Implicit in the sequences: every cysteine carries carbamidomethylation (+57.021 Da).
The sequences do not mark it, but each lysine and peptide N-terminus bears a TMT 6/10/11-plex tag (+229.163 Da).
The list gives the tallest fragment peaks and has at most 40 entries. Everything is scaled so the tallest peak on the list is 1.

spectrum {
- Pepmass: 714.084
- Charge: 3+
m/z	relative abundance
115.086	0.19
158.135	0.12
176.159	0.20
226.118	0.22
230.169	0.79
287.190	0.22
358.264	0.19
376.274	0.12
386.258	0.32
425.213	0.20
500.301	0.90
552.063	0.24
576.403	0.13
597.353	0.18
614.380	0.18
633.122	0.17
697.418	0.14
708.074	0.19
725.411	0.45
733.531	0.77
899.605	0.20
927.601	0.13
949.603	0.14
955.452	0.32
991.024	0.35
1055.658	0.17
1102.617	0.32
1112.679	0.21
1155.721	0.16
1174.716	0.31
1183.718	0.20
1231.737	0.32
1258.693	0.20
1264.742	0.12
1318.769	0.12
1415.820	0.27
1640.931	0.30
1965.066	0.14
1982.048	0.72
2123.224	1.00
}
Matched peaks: y1 +K at 376.274; y2 +K at 733.531; y4 +TD at 949.603; y6 +PQ at 1174.716; y7 +G at 1231.737; y8 +S at 1318.769; y9 +P at 1415.820; y11 +PQ at 1640.931; b1 +G at 287.190; b2 +V at 386.258; b3 +N at 500.301; b4 +P at 597.353; b5 +Q at 725.411; a2 at 358.264; a5 at 697.418; parent-18(3+) at 708.074; internal PQ at 226.118; whole tag at 230.169
Hits:
  GVNPQPSGPQTDKK | very strong, 99%
PTMs: only the fixed ones
Calculated mass: 2139.2257 Da
Explained intensity: 51%
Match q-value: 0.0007
Measured neutral mass: 2139.230 Da

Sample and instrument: Sample organism: Nematostella vectensis. The sample: material: decellularized mesoglea (extracellular matrix). Proteolytic enzyme: trypsin. Acquisition was done on Q Exactive.